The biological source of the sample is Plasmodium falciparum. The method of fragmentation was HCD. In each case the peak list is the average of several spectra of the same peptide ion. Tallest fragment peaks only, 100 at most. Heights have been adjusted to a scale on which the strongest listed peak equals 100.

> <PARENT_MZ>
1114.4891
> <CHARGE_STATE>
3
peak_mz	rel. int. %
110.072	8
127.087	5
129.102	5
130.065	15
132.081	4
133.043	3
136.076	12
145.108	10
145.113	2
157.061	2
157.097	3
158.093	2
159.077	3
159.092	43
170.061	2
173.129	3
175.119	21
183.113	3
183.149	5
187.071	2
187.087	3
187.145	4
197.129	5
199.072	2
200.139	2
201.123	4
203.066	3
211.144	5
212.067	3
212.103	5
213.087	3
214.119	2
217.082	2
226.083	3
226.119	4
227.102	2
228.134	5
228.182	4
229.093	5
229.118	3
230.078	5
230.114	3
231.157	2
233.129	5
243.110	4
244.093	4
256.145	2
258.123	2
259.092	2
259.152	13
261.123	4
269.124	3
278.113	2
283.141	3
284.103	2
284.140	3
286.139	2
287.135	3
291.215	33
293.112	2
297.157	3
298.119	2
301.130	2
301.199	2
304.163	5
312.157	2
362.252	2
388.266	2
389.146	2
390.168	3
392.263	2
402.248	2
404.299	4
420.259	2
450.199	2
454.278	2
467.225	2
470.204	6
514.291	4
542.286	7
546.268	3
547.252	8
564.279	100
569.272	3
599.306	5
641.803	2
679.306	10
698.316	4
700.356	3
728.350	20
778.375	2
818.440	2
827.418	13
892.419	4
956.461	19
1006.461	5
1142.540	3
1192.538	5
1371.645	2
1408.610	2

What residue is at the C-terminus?
The residue is arginine (R).

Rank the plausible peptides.
[+144.1021]-NPWGEVEWTGAWSDSSSEWNNVDPYER
How sure: secure, 99%

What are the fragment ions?
m/z 136.076: imm. Y
m/z 145.108: cleaved tag
m/z 158.093: y1-NH3
m/z 159.077: internal-TG
m/z 159.092: imm. W
m/z 175.119: y1
m/z 187.071: internal-GE
m/z 199.072: internal-SE-H2O
m/z 201.123: internal-EV-CO
m/z 203.066: internal-SD
m/z 212.103: internal-TGA-H2O
m/z 213.087: internal-DP
m/z 214.119: internal-NV
m/z 217.082: internal-SE
m/z 229.093: internal-NN
m/z 229.118: internal-EV
m/z 230.114: internal-TGA
m/z 231.157: a1
m/z 233.129: internal-PY-CO
m/z 256.145: internal-PW-CO
m/z 258.123: internal-AW
m/z 259.152: b1
m/z 261.123: internal-PY
m/z 284.140: internal-PW
m/z 286.139: internal-GEV
m/z 287.135: y2-NH3
m/z 293.112: internal-YE
m/z 301.130: internal-WN
m/z 304.163: y2
m/z 312.157: internal-VDP
m/z 389.146: internal-WSD
m/z 390.168: internal-PYE
m/z 450.199: y3-NH3
m/z 467.225: y3
m/z 470.204: internal-PWGE
m/z 514.291: a3
m/z 542.286: b3
m/z 546.268: y4-H2O
m/z 547.252: y4-NH3
m/z 564.279: y4
m/z 569.272: internal-PWGEV
m/z 599.306: b4
m/z 679.306: y5
m/z 698.316: internal-PWGEVE
m/z 700.356: a5
m/z 728.350: b5
m/z 778.375: y6
m/z 827.418: b6
m/z 892.419: y7
m/z 956.461: b7
m/z 1006.461: y8
m/z 1142.540: b8
m/z 1192.538: y9
m/z 1371.645: b11
m/z 1408.610: y11

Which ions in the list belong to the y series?
y1, y2, y3, y4, y5, y6, y7, y8, y9 and y11.